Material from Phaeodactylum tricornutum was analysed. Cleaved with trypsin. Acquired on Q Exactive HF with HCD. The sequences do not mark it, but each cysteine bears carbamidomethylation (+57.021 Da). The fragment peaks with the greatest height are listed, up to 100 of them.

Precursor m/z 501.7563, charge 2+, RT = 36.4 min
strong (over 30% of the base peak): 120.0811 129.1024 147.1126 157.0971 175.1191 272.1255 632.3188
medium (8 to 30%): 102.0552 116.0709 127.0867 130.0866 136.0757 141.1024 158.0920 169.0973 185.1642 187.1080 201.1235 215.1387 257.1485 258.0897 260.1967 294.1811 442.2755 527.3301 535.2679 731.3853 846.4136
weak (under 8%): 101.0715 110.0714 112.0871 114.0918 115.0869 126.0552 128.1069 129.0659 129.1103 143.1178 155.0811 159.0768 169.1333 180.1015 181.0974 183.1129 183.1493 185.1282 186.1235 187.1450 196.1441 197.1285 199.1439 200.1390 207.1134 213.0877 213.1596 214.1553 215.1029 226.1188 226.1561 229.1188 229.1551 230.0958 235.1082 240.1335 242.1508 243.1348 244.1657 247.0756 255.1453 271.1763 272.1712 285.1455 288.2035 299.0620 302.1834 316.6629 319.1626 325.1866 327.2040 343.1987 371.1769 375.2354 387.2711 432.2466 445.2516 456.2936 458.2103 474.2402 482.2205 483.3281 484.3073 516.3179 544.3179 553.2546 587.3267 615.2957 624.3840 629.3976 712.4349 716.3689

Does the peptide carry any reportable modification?
None.

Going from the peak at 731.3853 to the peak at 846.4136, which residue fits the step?
The residue mass of aspartate (D) is 115.0269, which matches the gap of 115.0283.

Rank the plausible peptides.
GVDVPCLSR
Assignment confidence: 95%

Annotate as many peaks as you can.
y1 175.1191
y3 375.2354
y4 535.2679
y5 632.3188
y5++ 316.6629
y6 731.3853
y7 846.4136
b2 157.0971
b3 272.1255
y1-NH3 158.0920
y5-NH3 615.2957
a2 129.1024
int. VP-CO 169.1333
int. LS-H2O 183.1129
int. VD-CO 187.1080
int. VP 197.1285
int. LS 201.1235
int. VD 215.1029
int. PC-CO 230.0958
int. PC 258.0897
int. PCL 371.1769
int. PCLS 458.2103
imm R-NH3 112.0871

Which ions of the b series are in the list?
b2 and b3.

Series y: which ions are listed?
y1, y3, y4, y5, y6 and y7.

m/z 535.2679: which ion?
The annotation at m/z 535.2679 is y4, which stands for the last 4 residues (CLSR), charge 1+.

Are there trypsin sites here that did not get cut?
No missed cleavages.